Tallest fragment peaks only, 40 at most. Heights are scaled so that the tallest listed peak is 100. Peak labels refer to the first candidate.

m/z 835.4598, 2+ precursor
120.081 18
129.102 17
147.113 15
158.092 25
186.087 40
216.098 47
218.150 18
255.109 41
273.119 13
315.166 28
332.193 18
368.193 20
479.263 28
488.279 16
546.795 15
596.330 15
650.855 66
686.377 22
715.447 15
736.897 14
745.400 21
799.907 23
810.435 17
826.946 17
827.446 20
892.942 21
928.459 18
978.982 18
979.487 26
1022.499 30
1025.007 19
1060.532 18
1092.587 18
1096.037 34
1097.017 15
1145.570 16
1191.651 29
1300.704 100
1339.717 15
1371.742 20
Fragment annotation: 147.113 [y1], 218.150 [y2], 332.193 [y3], 479.263 [y4], 745.400 [b6], 1092.587 [b9], 546.795 [b9++], 1191.651 [b10], 596.330 [b10++], 129.102 [y1-H2O], 315.166 [y3-NH3], 826.946 [precursor-NH3++], 120.081 [imm. F], 827.446 [precursor-NH3++ 13C]
Top hit: TKRPFDAYLVFNAK
Confidence in the match: 0.99
Also possible: -
Mods: none
Mass error: +3.8 ppm
Intensity explained: 28%
Bond coverage: 6 of 13
Source protein: DNA topoisomerase (Amuc_0898, B2UQJ6)
Protein positions: 801-814
Species: Akkermansia muciniphila
Neutral mass: 1668.905 Da
Residues whose order the peaks leave open: T1-D6, A7-L9

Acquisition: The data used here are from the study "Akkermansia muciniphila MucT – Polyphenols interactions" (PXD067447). The sample is from Akkermansia muciniphila ATCC BAA-835. Sample conditions: strain: MucT (ATCC BAA-835); material: cells; medium: basal medium; treatment: vehicle control; time: 12 h. The protease here was trypsin. Instrument: Orbitrap Exploris 480; fragmentation: HCD.